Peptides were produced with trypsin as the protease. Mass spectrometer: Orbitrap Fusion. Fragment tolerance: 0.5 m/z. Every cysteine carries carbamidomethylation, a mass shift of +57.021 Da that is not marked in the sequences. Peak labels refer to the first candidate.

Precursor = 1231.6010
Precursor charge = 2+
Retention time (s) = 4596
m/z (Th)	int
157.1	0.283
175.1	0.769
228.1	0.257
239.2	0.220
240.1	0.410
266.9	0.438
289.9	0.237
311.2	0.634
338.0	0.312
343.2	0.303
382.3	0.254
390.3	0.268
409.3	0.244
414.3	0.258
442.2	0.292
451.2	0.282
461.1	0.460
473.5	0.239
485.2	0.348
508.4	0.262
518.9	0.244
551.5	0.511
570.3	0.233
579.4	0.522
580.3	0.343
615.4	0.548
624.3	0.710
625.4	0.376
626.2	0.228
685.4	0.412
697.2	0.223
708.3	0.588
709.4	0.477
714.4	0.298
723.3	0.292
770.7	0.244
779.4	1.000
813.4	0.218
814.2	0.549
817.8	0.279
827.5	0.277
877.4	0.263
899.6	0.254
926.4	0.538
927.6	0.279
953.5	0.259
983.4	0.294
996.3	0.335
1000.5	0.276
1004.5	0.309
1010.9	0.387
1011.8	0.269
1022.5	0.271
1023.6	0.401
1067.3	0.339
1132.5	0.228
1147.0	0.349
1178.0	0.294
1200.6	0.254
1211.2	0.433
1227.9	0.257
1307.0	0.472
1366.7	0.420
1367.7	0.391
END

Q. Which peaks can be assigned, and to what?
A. 157.1 is y1-H2O, 175.1 is y1, 240.1 is b3-H2O, 311.2 is b4-H2O, 390.3 is y4, 414.3 is a5, 442.2 is b5, 461.1 is y5, 579.4 is b6, 624.3 is y6, 625.4 is y6 M+1, 708.3 is b7, 723.3 is y7, 779.4 is b8, 926.4 is b9, 983.4 is b10, 1010.9 is y20^2, 1022.5 is y10, 1147.0 is y23^2, 1366.7 is y14, 1367.7 is y14 M+1

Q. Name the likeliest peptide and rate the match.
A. AVSALHEAFGLGGDDEAVVYAGTGR
Est. probability: 99%

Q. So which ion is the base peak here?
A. The signal at m/z 779.4 is annotated b8: the first 8 residues (AVSALHEA), charge 1+.